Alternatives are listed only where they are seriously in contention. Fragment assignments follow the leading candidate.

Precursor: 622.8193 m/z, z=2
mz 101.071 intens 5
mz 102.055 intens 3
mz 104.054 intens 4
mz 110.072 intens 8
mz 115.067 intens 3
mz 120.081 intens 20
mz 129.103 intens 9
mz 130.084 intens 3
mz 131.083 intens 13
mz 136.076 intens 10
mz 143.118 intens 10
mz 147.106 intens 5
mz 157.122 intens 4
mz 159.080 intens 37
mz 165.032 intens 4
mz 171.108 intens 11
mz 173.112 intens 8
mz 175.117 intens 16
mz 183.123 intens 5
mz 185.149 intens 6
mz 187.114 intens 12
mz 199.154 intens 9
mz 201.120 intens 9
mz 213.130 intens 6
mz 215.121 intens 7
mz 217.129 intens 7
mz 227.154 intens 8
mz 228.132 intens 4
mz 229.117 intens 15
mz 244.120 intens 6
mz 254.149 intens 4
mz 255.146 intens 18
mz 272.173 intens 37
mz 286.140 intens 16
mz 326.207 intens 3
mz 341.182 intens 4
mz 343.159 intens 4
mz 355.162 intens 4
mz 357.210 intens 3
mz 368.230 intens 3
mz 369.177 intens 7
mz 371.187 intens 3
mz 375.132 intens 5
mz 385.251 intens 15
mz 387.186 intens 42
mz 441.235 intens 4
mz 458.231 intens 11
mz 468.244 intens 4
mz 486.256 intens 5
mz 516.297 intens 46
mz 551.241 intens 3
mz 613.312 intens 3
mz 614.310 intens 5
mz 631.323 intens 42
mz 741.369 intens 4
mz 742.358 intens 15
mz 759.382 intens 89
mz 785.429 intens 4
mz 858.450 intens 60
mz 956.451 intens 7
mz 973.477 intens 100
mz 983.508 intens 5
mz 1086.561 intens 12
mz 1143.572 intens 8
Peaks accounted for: {"imm Q": 101.071, "imm M": 104.054, "a2": 131.083, "y1": 175.117, "int(VQ)": 228.132, "int(LD)": 229.117, "b3-H2O": 254.149, "y2-NH3": 255.146, "y2": 272.173, "int(GLD)": 286.140, "int(DVQ)": 343.159, "y3-NH3": 368.230, "b4-H2O": 369.177, "y6-H2O^2+": 371.187, "int(QDM)": 375.132, "y3": 385.251, "b4": 387.186, "b5-H2O": 468.244, "b5": 486.256, "y4": 516.297, "y5-H2O": 613.312, "b6": 614.310, "y5": 631.323, "y6-H2O": 741.369, "y6-NH3": 742.358, "y6": 759.382, "y7": 858.450, "b9-NH3": 956.451, "b9": 973.477, "y9": 1086.561, "y10": 1143.572}
Plausible peptides:
1. TGLDVQDMLPR, probability 0.99
Modified residues: none
Chemical formula: C52H89N15O18S
Monoisotopic mass: 1243.6231 Da
Bond coverage: 9 of 10
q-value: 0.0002
Protein: Carbonic anhydrase 6 (CA6, P23280)
Position in protein: 197-207
Organism: Homo sapiens
Termini: one end was not made by the enzyme
Residues the ladder does not order: L3-D4

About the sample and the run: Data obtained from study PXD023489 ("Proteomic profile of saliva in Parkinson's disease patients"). Biological source: Homo sapiens. The study asks whether the salivary proteome differs between Parkinson's disease patients and age- and sex-matched healthy controls, as a potential source of biomarkers. Saliva from 24 patients and 15 controls was analysed by label-free LC-MS/MS, and upstream regulators were predicted. Sample details: material: saliva. Protease: trypsin. Instrument | Q Exactive.